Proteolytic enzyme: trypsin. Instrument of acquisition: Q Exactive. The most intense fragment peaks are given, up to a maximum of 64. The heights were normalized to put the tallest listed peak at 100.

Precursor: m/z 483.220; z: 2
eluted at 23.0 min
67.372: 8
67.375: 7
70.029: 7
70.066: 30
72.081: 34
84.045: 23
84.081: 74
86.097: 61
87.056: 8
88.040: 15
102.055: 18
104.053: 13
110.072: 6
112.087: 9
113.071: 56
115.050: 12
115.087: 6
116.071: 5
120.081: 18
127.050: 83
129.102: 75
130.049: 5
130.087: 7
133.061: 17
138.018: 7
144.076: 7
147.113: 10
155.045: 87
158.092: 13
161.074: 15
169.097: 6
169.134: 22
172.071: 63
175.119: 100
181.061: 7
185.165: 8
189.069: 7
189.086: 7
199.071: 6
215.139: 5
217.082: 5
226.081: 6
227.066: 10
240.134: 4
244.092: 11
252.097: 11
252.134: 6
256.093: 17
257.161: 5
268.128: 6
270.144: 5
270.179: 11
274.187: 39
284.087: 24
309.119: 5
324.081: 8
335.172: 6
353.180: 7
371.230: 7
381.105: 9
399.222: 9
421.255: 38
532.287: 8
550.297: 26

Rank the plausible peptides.
1) GNEDEFVR | 99%

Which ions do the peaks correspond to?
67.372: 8 [unassigned]
67.375: 7 [unassigned]
70.029: 7 [unassigned]
70.066: 30 [unassigned]
72.081: 34 [imm(V)]
84.045: 23 [imm(E-18)]
84.081: 74 [unassigned]
86.097: 61 [unassigned]
87.056: 8 [imm(N)]
88.040: 15 [imm(D)]
102.055: 18 [imm(E)]
104.053: 13 [unassigned]
110.072: 6 [unassigned]
112.087: 9 [imm(R-17)]
113.071: 56 [unassigned]
115.050: 12 [unassigned]
115.087: 6 [unassigned]
116.071: 5 [unassigned]
120.081: 18 [imm(F)]
127.050: 83 [unassigned]
129.102: 75 [unassigned]
130.049: 5 [unassigned]
130.087: 7 [unassigned]
133.061: 17 [unassigned]
138.018: 7 [unassigned]
144.076: 7 [a2]
147.113: 10 [unassigned]
155.045: 87 [b2-17]
158.092: 13 [y1-17]
161.074: 15 [unassigned]
169.097: 6 [unassigned]
169.134: 22 [unassigned]
172.071: 63 [b2]
175.119: 100 [y1]
181.061: 7 [unassigned]
185.165: 8 [unassigned]
189.069: 7 [unassigned]
189.086: 7 [unassigned]
199.071: 6 [unassigned]
215.139: 5 [unassigned]
217.082: 5 [unassigned]
226.081: 6 [unassigned]
227.066: 10 [unassigned]
240.134: 4 [unassigned]
244.092: 11 [unassigned]
252.097: 11 [unassigned]
252.134: 6 [unassigned]
256.093: 17 [unassigned]
257.161: 5 [y2-17]
268.128: 6 [unassigned]
270.144: 5 [unassigned]
270.179: 11 [unassigned]
274.187: 39 [y2]
284.087: 24 [b3-17]
309.119: 5 [unassigned]
324.081: 8 [unassigned]
335.172: 6 [unassigned]
353.180: 7 [unassigned]
371.230: 7 [unassigned]
381.105: 9 [unassigned]
399.222: 9 [unassigned]
421.255: 38 [y3]
532.287: 8 [y4-18]
550.297: 26 [y4]

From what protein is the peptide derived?
Imidazolonepropionase (hutI, A0A0B6AFB6), residues 196 to 203.

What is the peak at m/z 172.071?
The annotation at m/z 172.071 is b2, which stands for the first 2 residues (GN), charge 1+.

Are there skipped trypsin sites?
The peptide contains none.

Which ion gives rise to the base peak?
Peak m/z 175.119 -> y1: the last residue (R), charge 1+.